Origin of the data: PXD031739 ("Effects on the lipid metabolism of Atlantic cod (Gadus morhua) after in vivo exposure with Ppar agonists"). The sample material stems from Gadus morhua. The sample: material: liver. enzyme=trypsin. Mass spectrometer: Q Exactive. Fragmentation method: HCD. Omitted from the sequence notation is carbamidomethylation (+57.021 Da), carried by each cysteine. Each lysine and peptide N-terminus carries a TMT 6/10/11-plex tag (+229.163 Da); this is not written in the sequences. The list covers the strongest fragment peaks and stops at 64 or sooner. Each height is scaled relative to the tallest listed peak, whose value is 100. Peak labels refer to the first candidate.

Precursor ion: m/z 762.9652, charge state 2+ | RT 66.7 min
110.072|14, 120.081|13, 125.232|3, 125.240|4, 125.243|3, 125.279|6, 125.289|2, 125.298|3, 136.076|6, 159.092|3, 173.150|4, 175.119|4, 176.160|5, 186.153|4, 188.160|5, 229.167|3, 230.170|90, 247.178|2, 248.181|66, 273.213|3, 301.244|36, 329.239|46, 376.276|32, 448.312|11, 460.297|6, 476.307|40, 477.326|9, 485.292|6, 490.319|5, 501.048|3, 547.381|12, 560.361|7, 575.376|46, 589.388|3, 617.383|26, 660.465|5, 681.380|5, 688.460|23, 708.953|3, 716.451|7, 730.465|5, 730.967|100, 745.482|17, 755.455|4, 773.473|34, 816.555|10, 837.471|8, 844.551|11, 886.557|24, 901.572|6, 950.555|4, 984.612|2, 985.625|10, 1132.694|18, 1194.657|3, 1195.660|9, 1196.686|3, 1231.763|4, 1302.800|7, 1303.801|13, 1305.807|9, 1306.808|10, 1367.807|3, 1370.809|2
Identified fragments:
- y1, 376.276
- y2, 477.326
- y4, 681.380
- y6, 837.471
- y7, 950.555
- y9, 1196.686
- b1, 329.239
- b2, 476.307
- b3, 575.376
- b4, 688.460
- b5, 745.482
- b6, 844.551
- b7, 901.572
- y2-17, 460.297
- y3-64, 560.361
- y4-64, 617.383
- y5-64, 716.451
- y6-64, 773.473
- y7-64, 886.557
- y8-64, 985.625
- y9-64, 1132.694
- b8-64, 984.612
- a1, 301.244
- a2, 448.312
- a3, 547.381
- a4, 660.465
- a6, 816.555
- precursor-64^2+, 730.967
- F immonium, 120.081
- tag ion, 230.170
Best hit: VFVIGVGM[Oxidation]TK (confidence 99%)
Formula: C65[13C]8H123N13[15N]2O17S
Mass error: +0.5 ppm
Backbone bonds with an ion: 9 of 9
From protein: Sterol carrier protein 2 (scp2a, A0A8C5AW63)
Precursor neutral mass: 1523.916 Da